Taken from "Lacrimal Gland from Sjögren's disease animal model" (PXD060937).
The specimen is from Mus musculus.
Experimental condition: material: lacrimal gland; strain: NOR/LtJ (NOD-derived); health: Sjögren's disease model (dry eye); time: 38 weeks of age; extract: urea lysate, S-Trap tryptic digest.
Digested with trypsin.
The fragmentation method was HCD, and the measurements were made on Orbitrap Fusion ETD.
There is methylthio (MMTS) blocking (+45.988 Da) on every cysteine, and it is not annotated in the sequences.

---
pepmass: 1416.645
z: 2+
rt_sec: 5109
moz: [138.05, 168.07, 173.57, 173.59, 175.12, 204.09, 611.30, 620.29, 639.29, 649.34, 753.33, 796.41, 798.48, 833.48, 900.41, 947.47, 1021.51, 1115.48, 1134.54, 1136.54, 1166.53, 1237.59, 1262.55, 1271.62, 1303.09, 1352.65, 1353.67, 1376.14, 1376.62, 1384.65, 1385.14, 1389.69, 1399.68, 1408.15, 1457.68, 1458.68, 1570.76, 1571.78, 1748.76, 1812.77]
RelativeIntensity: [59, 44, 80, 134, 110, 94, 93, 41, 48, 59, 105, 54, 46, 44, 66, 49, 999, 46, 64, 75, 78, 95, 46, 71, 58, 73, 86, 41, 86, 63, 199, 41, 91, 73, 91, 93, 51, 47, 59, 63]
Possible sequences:
  LDWSHNFTNM[Oxidation]LGYTDPQFTELMR	confident, 99%
Modifications: oxidation on M10; Molecular formula: C126H182N32O39S2; Share of listed intensity explained: 57%; Backbone bonds with an ion: 12 of 22; Residues whose order the peaks leave open: L1-H5, T8-N9, G12-Y13, P16-Q17, T19-M22
Annotation: 175.12: y1, 611.30: a5, 639.29: b5, 649.34: y5, 753.33: b6, 796.41: y6, 900.41: b7, 1021.51: y8, 1115.48: b9, 1136.54: y9, 1237.59: y10, 1262.55: b10, 1384.65: precursor-CH4SO++, 1408.15: precursor-NH3++, 1457.68: y12, 1458.68: y12 iso1, 1570.76: y13